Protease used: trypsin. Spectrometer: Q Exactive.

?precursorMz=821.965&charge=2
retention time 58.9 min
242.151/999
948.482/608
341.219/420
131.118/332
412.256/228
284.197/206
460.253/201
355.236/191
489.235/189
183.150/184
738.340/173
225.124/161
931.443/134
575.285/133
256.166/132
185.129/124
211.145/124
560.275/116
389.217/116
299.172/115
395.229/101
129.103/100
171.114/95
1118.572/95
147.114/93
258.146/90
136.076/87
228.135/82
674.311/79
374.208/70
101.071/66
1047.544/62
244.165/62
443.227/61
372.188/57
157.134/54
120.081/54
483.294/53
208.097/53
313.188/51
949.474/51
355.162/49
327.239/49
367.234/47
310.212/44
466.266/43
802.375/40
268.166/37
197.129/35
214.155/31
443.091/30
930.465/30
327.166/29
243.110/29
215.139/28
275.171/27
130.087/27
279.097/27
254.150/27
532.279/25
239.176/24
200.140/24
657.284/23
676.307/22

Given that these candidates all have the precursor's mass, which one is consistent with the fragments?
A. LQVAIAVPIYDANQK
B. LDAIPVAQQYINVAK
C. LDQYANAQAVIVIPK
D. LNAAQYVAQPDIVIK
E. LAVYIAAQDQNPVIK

The answer is A. Counting the matched b and y ions gives 12 for A, 1 for B, 2 for C, 3 for D and 3 for E.

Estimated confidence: 0.99
Annotated peaks:
- 242.151: b2
- 948.482: y8
- 341.219: b3
- 412.256: b4
- 284.197: internal VAI
- 460.253: y4
- 355.236: internal VAIA
- 489.235: internal PIYD
- 183.150: internal PI-CO
- 738.340: y6
- 225.124: b2-NH3
- 931.443: y8-NH3
- 575.285: y5
- 256.166: internal AIA
- 185.129: internal AI
- 211.145: internal PI
- 560.275: internal PIYDA
- 389.217: y3
- 299.172: internal QVA
- 395.229: b4-NH3
- 129.103: y1-H2O
- 171.114: internal VA
- 1118.572: y10
- 147.114: y1
- 258.146: y2-NH3
- 136.076: imm Y
- 228.135: internal QV
- 374.208: internal PIY
- 101.071: imm Q
- 1047.544: y9
- 443.227: y4-NH3
- 372.188: y3-NH3
- 157.134: internal AI-CO
- 310.212: internal VPI
- 268.166: internal AVP
- 197.129: internal VP
- 214.155: a2
- 930.465: y8-H2O
- 243.110: internal NQ
- 275.171: y2
- 130.087: y1-NH3
- 279.097: internal YD
- 200.140: internal QV-CO